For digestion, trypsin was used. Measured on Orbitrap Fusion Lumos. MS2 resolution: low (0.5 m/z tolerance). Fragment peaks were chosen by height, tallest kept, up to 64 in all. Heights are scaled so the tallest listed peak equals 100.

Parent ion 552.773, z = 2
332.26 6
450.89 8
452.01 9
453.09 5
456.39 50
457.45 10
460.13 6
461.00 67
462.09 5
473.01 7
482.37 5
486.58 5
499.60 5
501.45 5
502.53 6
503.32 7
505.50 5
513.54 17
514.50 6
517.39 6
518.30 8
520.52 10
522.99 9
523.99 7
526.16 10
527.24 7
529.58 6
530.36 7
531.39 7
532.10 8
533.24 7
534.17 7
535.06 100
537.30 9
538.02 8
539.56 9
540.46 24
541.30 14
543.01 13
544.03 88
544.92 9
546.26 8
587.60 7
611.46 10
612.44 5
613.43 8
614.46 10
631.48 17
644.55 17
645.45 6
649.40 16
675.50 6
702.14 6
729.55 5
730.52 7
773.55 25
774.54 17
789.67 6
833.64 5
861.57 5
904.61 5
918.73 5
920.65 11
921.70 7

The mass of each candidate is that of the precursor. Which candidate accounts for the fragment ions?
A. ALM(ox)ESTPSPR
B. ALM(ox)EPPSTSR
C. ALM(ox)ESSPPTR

A - ALM(ox)ESTPSPR. b and y ions matched: 9 for A, 6 for B and 6 for C.

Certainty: 99%
Matched peaks: 544.03 p-H2O 2+ | 461.00 y8 2+ | 456.39 y4 | 773.55 y7 | 540.46 y5-NH3 | 631.48 b6-H2O | 644.55 y6 | 649.40 b6 | 920.65 y8 | 457.45 y4 13C | 921.70 y8 13C | 530.36 b5-H2O | 645.45 y6 13C | 332.26 b3 | 833.64 b8